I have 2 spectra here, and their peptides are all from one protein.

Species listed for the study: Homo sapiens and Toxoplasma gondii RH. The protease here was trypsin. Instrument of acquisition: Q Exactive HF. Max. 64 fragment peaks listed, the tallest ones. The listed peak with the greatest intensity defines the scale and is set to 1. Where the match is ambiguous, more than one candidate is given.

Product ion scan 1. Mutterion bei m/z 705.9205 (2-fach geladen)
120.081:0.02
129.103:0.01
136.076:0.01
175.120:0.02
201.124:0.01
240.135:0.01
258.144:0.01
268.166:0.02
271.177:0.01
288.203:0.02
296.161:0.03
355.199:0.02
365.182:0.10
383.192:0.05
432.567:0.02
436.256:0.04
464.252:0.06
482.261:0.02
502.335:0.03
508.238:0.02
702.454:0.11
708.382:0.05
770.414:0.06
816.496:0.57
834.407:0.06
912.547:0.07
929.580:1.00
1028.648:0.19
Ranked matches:
- [Gln->pyro-Glu]-QLASVLNSLTLLR: 99%
Fragment assignments:
m/z 175.12: y1
m/z 201.12: internal-SL
m/z 240.14: internal-ASV-H2O
m/z 258.14: internal-ASV
m/z 268.17: a3
m/z 271.18: y2-NH3
m/z 288.20: y2
m/z 296.16: b3
m/z 355.20: a4
m/z 365.18: b4-H2O
m/z 383.19: b4
m/z 464.25: b5-H2O
m/z 482.26: b5
m/z 502.34: y4
m/z 702.45: y6
m/z 816.50: y7
m/z 912.55: y8-NH3
m/z 929.58: y8
m/z 1028.65: y9

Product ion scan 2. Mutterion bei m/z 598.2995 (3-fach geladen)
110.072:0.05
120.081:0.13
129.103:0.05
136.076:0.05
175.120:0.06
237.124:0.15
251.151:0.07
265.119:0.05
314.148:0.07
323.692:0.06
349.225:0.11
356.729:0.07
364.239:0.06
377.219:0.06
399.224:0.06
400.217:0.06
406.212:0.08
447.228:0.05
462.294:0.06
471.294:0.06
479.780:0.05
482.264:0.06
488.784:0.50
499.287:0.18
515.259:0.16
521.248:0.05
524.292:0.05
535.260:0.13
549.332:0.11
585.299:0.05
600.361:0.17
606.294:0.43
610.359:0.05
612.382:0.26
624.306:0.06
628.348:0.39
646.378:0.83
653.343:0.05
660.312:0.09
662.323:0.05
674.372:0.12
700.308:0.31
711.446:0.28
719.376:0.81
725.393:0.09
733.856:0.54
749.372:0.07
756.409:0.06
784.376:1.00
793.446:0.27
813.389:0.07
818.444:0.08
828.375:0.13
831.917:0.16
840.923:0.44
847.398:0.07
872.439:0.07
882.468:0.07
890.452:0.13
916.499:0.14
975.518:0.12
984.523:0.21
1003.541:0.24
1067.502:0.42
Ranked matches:
- GAPTDTVADFVLAEC[Carbamidomethyl]VK: 99%
Fragment assignments:
m/z 120.08: imm. F
m/z 129.10: y1-H2O
m/z 406.21: y3
m/z 535.26: y4
m/z 606.29: y5
m/z 624.31: b7-H2O
m/z 719.38: y6
m/z 733.86: y13(2+)
m/z 818.44: y7
m/z 828.38: b9
Probable co-eluting peptide: KGDVVIVLTGWRPGSGFTNTMR, 4+, precursor 598.57. Ions: y1 175.12, b4 400.22, b5 499.29, y4 521.25, b7 711.45, y10 1067.50

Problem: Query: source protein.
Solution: Putative Pb-reticulocyte-binding protein (BN1205_060210, A0A125YNU0, Toxoplasma gondii).

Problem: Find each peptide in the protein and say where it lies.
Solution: GAPTDTVADFVLAECVK (276-292), QLASVLNSLTLLR (375-387).

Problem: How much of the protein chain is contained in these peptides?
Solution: That is 30 of 645 residues, so 5%.